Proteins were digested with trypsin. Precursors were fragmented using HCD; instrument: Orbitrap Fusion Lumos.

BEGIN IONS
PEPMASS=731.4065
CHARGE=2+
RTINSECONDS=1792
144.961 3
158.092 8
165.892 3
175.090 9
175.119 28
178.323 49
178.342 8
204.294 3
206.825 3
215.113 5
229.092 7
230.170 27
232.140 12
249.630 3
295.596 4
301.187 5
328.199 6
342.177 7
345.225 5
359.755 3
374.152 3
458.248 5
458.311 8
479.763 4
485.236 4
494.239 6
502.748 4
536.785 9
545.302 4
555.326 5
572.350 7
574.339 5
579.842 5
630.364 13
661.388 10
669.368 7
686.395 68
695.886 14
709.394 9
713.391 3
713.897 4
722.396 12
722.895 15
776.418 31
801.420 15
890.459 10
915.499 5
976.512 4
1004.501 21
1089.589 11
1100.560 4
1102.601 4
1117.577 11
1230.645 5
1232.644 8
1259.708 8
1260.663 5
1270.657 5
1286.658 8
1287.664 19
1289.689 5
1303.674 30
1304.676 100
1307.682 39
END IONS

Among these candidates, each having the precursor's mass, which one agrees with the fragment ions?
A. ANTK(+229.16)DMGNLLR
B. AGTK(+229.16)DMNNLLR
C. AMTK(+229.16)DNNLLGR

Option: C; peptide: AMTK(+229.16)DNNLLGR. Matched b and y ions: 4 for A, 2 for B and 15 for C.

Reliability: very strong, 99%
Identified fragments: y1-NH3 at 158.092 | a2 at 175.090 | y1 at 175.119 | y2-NH3 at 215.113 | int(NN) at 229.092 | cleaved tag at 230.170 | y2 at 232.140 | y3-NH3 at 328.199 | int(NNL) at 342.177 | y3 at 345.225 | y4 at 458.311 | b7-NH3(2+) at 494.239 | y5-NH3 at 555.326 | y5 at 572.350 | int(TK(+229.16)D) at 574.339 | y8(2+) at 579.842 | y9(2+) at 630.364 | b4 at 661.388 | y6-NH3 at 669.368 | y6 at 686.395 | y10(2+) at 695.886 | precursor-H2O(2+) at 722.396 | precursor-NH3(2+) at 722.895 | b5 at 776.418 | y7 at 801.420 | b6 at 890.459 | a7 at 976.512 | b7 at 1004.501 | a8 at 1089.589 | b8-NH3 at 1100.560 | b8 at 1117.577 | b10-NH3 at 1270.657